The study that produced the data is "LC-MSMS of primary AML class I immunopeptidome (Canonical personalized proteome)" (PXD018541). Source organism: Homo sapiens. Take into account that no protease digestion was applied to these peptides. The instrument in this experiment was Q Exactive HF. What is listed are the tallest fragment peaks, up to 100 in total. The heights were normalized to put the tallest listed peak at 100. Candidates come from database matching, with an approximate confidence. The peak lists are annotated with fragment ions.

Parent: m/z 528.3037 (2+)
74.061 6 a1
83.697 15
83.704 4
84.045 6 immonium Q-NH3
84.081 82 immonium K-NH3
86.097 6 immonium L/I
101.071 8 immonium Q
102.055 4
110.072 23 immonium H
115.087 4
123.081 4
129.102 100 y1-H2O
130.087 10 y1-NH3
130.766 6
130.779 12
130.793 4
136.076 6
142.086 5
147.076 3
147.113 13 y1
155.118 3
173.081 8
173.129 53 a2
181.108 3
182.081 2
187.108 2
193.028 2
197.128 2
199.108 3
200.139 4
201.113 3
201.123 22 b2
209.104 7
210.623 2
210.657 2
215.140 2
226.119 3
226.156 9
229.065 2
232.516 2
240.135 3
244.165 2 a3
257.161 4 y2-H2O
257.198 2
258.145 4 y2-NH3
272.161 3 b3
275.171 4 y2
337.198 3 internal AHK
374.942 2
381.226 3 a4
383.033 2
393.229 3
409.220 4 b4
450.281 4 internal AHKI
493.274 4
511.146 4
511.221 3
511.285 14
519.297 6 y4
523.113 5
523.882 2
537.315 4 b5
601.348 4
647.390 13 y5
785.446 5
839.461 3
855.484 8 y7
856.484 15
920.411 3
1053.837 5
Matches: {"TVAHKIMQK": "99%"}
Mods: none
Formula: C46H82N14O12S
Precursor error: -2.7 ppm
Cleavages seen: 6 of 8
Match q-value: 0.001
Species: Homo sapiens
Observed mass: 1054.593 Da
Residues whose order the peaks leave open: T1-V2, I6-M7